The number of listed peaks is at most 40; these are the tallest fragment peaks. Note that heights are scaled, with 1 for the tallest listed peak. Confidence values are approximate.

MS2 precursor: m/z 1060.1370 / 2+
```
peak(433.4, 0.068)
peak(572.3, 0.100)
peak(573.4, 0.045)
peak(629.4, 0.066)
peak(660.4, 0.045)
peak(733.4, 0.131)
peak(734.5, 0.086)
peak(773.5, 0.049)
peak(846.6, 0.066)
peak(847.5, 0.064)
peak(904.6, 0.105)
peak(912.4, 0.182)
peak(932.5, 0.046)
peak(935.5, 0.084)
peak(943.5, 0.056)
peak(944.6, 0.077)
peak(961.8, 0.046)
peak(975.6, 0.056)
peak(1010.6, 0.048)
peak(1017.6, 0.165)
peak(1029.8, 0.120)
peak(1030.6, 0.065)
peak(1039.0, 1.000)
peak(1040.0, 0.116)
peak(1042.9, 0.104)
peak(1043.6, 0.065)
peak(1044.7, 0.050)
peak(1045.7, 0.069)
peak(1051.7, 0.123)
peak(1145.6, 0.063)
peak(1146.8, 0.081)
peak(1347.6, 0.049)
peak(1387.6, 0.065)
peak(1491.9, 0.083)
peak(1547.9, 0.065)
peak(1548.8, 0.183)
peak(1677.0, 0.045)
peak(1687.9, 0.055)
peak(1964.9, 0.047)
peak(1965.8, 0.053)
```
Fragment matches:
y2	433.4
b3	572.3
b4	629.4
y4	660.4
y5	773.5
y7	943.5
y9	1145.6
y13	1547.9
Suggested sequence: [+229.1629]-TLQGPFTTTGLLNLGK[+229.1629], 0.90
Monoisotopic mass: 2118.2454 Da
Error: +6.6 ppm
Intensity explained: 13%
Backbone bonds with an ion: 7 of 15
Protein: 2-oxoadipate dehydrogenase complex component E1 (Dhtkd1, A2ATU0)
Location: 96-111
Taxon: Mus musculus
Neutral mass: 2118.259 Da
Residues whose order the peaks leave open: T1-Q3, P5-T7, G10-L11, N13-L14, G15-K16

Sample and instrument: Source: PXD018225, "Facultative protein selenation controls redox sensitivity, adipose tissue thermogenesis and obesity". Sample organism: Mus musculus. Digestion was done with trypsin. Instrument: LTQ Orbitrap Velos, CID. Low-resolution MS/MS; allow 0.5 m/z on fragment masses.